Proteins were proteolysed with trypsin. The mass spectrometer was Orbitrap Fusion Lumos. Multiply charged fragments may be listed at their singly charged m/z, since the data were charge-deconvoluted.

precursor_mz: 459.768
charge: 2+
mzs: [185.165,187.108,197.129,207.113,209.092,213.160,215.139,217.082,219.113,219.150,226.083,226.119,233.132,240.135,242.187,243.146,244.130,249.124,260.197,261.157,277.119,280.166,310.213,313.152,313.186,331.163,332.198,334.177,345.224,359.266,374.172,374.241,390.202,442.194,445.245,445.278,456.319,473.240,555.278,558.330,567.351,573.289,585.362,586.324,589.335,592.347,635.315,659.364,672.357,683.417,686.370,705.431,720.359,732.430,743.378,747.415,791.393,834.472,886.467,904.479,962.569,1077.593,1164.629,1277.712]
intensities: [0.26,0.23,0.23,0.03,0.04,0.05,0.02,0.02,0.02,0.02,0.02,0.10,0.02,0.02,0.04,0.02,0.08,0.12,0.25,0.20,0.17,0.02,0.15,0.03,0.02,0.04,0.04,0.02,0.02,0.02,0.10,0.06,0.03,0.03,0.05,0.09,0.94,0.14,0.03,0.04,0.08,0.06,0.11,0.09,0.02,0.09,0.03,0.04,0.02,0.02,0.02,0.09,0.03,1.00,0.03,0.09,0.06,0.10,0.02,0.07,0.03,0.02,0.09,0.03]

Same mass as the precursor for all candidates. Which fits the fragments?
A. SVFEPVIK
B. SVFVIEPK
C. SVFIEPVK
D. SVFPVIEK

SVFEPVIK, choice A.

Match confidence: secure
Peak labels: 185.165 internal VI-CO; 187.108 b2; 197.129 internal PV; 213.160 internal VI; 242.187 y2-H2O; 249.124 internal FE-CO; 260.197 y2; 277.119 internal FE; 310.213 internal PVI; 334.177 b3; 359.266 y3; 374.172 internal FEP; 456.319 y4; 473.240 internal VFEP; 567.351 y5-H2O; 585.362 y5; 732.430 y6